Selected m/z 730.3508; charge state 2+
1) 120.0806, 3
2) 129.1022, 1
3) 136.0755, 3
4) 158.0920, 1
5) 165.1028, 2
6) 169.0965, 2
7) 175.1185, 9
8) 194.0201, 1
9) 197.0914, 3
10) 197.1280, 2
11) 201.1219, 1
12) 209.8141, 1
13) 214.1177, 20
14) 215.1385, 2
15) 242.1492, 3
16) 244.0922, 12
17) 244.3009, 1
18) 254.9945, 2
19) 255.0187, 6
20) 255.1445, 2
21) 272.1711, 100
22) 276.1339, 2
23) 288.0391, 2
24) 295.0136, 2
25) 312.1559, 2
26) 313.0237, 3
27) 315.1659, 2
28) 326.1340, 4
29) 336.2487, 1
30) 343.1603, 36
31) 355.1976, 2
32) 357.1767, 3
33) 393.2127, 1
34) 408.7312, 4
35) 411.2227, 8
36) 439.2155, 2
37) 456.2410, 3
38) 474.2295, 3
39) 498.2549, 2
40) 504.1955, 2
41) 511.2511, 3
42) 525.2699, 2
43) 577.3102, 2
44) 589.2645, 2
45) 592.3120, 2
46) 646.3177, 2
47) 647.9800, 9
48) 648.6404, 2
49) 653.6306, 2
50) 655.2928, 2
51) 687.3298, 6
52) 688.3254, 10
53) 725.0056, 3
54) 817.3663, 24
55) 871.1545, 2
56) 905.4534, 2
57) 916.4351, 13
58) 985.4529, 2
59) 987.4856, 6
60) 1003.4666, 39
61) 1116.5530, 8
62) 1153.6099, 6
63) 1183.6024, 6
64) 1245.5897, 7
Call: VNEISVEVDSDPR picked at isotope +1 (fairly high)
Mods: none | Elemental formula: C60H99N17O25 | Bond coverage: 9 of 12 | Species: Homo sapiens | Neutral mass: 1458.687 Da (M+1 peak) | Order not fixed by the main ion series: V1-N2, V8-D9, S10-D11
Identified fragments:
1) 120.0806, 3 [n/a]
2) 129.1022, 1 [n/a]
3) 136.0755, 3 [n/a]
4) 158.0920, 1 [y1-17]
5) 165.1028, 2 [n/a]
6) 169.0965, 2 [n/a]
7) 175.1185, 9 [y1]
8) 194.0201, 1 [n/a]
9) 197.0914, 3 [b2-17]
10) 197.1280, 2 [n/a]
11) 201.1219, 1 [int IS]
12) 209.8141, 1 [n/a]
13) 214.1177, 20 [b2]
14) 215.1385, 2 [n/a]
15) 242.1492, 3 [n/a]
16) 244.0922, 12 [int NE]
17) 244.3009, 1 [n/a]
18) 254.9945, 2 [n/a]
19) 255.0187, 6 [n/a]
20) 255.1445, 2 [y2-17]
21) 272.1711, 100 [y2]
22) 276.1339, 2 [n/a]
23) 288.0391, 2 [n/a]
24) 295.0136, 2 [n/a]
25) 312.1559, 2 [n/a]
26) 313.0237, 3 [n/a]
27) 315.1659, 2 [a3]
28) 326.1340, 4 [b3-17]
29) 336.2487, 1 [n/a]
30) 343.1603, 36 [b3]
31) 355.1976, 2 [n/a]
32) 357.1767, 3 [int NEI]
33) 393.2127, 1 [n/a]
34) 408.7312, 4 [n/a]
35) 411.2227, 8 [n/a]
36) 439.2155, 2 [b4-17]
37) 456.2410, 3 [b4]
38) 474.2295, 3 [y4]
39) 498.2549, 2 [n/a]
40) 504.1955, 2 [n/a]
41) 511.2511, 3 [n/a]
42) 525.2699, 2 [b5-18]
43) 577.3102, 2 [n/a]
44) 589.2645, 2 [n/a]
45) 592.3120, 2 [n/a]
46) 646.3177, 2 [n/a]
47) 647.9800, 9 [n/a]
48) 648.6404, 2 [n/a]
49) 653.6306, 2 [n/a]
50) 655.2928, 2 [n/a]
51) 687.3298, 6 [n/a]
52) 688.3254, 10 [y6]
53) 725.0056, 3 [n/a]
54) 817.3663, 24 [y7]
55) 871.1545, 2 [n/a]
56) 905.4534, 2 [n/a]
57) 916.4351, 13 [y8]
58) 985.4529, 2 [y9-18]
59) 987.4856, 6 [n/a]
60) 1003.4666, 39 [y9]
61) 1116.5530, 8 [y10]
62) 1153.6099, 6 [n/a]
63) 1183.6024, 6 [n/a]
64) 1245.5897, 7 [y11]

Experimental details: The sample comes from Homo sapiens. Cleavage enzyme: trypsin. For these spectra the fragmentation method was HCD.